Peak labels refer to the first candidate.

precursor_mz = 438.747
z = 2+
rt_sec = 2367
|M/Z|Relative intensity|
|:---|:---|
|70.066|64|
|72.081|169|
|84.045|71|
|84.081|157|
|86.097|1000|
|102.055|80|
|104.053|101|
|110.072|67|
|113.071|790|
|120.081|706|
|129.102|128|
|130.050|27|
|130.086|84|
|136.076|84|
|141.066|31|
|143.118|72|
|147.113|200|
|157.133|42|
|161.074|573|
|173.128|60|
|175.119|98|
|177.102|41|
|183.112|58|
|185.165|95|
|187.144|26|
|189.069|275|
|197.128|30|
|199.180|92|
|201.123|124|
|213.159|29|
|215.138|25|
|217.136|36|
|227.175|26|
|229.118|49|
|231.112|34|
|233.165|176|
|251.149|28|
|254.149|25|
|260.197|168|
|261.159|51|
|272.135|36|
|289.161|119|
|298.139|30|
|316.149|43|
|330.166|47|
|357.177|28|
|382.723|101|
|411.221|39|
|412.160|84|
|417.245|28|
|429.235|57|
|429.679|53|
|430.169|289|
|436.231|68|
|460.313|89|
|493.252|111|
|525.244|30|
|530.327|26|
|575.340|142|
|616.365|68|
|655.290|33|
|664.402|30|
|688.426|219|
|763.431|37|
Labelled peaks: y1 +K at 147.113 | y2 +I at 260.197 | y4 +TV at 460.313 | y5 +D at 575.340 | y6 +L at 688.426 | b2 +GM at 189.069 | y1-18 at 129.102 | y1-17 at 130.086 | a2 at 161.074 | DTV-18 internal at 298.139 | DTV internal at 316.149 | LDT internal at 330.166 | LDTV internal at 429.235 | imm V at 72.081 | imm K-17 at 84.081 | imm L/I at 86.097 | imm M at 104.053
Matches:
1. GMLDTVIK - 0.98
Modified residues: none; Elemental formula: C38H69N9O12S; Explained intensity: 45%; Cleavages seen: 5 of 7; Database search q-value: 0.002; Protein's organism: Psylliodes chrysocephalus; Measured neutral mass: 875.479 Da

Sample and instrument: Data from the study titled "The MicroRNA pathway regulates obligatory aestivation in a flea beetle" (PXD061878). The material is from Psylliodes chrysocephalus. The sample: material: whole body, adult females (pool of 4). Protein digestion was performed with trypsin. Mass spectrometer Q Exactive, fragmentation HCD.